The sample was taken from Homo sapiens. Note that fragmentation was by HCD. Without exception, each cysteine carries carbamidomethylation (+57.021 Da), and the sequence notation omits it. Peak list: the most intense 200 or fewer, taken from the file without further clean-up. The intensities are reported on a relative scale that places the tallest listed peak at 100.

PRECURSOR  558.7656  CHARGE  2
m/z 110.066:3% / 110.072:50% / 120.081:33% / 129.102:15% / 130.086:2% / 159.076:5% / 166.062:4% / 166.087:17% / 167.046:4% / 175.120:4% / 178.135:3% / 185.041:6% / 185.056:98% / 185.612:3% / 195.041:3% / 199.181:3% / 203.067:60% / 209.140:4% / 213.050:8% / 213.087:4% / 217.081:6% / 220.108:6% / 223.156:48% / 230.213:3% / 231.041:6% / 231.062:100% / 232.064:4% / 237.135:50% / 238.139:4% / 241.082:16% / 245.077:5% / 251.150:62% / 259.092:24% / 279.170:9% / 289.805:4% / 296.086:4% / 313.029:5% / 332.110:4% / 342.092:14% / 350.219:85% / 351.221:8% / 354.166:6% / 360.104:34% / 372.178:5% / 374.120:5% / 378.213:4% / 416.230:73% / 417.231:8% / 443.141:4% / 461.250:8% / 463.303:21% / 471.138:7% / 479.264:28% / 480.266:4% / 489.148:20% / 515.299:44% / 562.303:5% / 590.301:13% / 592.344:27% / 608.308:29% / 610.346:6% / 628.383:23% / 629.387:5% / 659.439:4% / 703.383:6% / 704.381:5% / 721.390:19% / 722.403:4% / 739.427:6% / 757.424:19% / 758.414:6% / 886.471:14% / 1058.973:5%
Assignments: 166.087 y1 | 279.170 y2 | 416.230 y3 | 515.299 y4 | 628.383 y5 | 757.424 y6 | 886.471 y7 | 231.062 b2 | 360.104 b3 | 489.148 b4 | 213.050 b2-H2O | 342.092 b3-H2O | 471.138 b4-H2O | 203.067 a2 | 332.110 a3 | 209.140 internal VH-CO | 217.081 internal DE-CO | 223.156 internal HI-CO | 237.135 internal VH | 241.082 internal EE-H2O | 245.077 internal DE | 251.150 internal HI | 259.092 internal EE | 350.219 internal LVH | 354.166 internal EEL-H2O | 372.178 internal EEL | 374.120 internal DEE | 463.303 internal LVHI | 479.264 internal ELVH | 110.072 immonium H | 120.081 immonium F | 232.064 b2 13C | 238.139 internal VH 13C | 351.221 internal LVH 13C | 417.231 y3 13C | 480.266 internal ELVH 13C | 629.387 y5 13C
Possible identities: {"DDEELVHIF": "almost certain"}
Modifications: none | Molecular formula: C50H73N11O18 | Precursor mass error: +2.8 ppm | Share of listed intensity explained: 73% | Protein: DNA repair protein complementing XP-C cells (XPC, Q01831) | Position in protein: 294-302